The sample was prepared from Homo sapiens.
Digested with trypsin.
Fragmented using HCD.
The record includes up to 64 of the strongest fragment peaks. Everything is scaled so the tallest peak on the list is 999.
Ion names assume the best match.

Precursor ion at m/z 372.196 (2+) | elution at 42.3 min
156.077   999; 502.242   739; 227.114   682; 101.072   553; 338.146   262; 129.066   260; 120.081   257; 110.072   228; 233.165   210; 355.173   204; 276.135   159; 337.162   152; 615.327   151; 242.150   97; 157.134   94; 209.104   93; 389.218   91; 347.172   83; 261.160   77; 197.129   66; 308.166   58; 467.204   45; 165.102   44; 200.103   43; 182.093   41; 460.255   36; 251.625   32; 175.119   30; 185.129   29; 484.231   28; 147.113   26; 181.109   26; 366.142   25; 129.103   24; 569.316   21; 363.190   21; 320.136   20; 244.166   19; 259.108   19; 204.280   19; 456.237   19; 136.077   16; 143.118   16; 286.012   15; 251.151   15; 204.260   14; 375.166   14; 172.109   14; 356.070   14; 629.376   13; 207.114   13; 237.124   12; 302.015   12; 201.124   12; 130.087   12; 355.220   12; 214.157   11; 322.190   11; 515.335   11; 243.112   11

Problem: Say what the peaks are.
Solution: 101.072 -> a2 | 110.072 -> imm. H | 120.081 -> imm. F | 129.066 -> b2 | 156.077 -> y1 | 157.134 -> internal AL-CO | 172.109 -> internal QA-CO | 185.129 -> internal AL | 200.103 -> internal QA | 209.104 -> y2-H2O | 214.157 -> a3 | 227.114 -> y2 | 233.165 -> internal LF-CO | 242.150 -> b3 | 243.112 -> y4-NH3^2+ | 251.625 -> y4^2+ | 261.160 -> internal LF | 276.135 -> internal FQ | 308.166 -> y5^2+ | 337.162 -> y3-H2O | 338.146 -> y3-NH3 | 347.172 -> internal FQA | 355.173 -> y3 | 363.190 -> precursor-H2O^2+ | 389.218 -> b4 | 460.255 -> internal ALFQ | 484.231 -> y4-H2O | 502.242 -> y4 | 615.327 -> y5

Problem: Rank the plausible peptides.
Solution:
* GALFQAH (prob. 95%)

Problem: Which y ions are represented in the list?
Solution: y1, y2, y3, y4 and y5.

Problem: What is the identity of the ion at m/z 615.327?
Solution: m/z 615.327 is assigned as y5, that is, the last 5 residues (LFQAH), charge 1+.